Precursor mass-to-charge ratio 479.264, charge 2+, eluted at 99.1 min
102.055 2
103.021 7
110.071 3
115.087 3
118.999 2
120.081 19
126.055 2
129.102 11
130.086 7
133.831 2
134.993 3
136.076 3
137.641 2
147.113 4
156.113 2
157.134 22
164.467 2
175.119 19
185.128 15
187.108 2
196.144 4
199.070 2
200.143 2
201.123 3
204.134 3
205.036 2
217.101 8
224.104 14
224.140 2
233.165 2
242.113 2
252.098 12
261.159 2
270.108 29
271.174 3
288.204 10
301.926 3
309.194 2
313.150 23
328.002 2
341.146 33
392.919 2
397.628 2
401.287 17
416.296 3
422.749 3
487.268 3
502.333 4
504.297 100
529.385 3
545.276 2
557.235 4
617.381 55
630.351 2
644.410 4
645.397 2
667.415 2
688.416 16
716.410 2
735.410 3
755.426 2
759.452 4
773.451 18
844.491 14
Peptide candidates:
1. [Gln->pyro-Glu]-QSAALCLLR	99%
Mods: cyclisation to pyroglutamate on the N-terminus | Formula: C41H72N12O12S | Intensity explained: 68% | Neutral mass: 956.513 Da | Order not fixed by the main ion series: Q1-S2
Fragment annotation: 175.119: y1 | 288.204: y2 | 401.287: y3 | 504.297: y4 | 617.381: y5 | 309.194: y5 2+ | 688.416: y6 | 759.452: y7 | 199.070: b2 | 270.108: b3 | 341.146: b4 | 557.235: b6 | 271.174: y2-NH3 | 487.268: y4-NH3 | 252.098: b3-H2O | 242.113: a3 | 313.150: a4 | 157.134: int(AL-CO) | 185.128: int(AL) | 217.101: int(LC)

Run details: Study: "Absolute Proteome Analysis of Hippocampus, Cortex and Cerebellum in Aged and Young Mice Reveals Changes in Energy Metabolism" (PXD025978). Material from Mus musculus was analysed. The sample: strain: C57BL/10J; extract: SDS lysate, MED FASP LysC and trypsin digest. Protein digestion was performed with trypsin. Peptides were fragmented with HCD and the spectra were recorded on Q Exactive HF.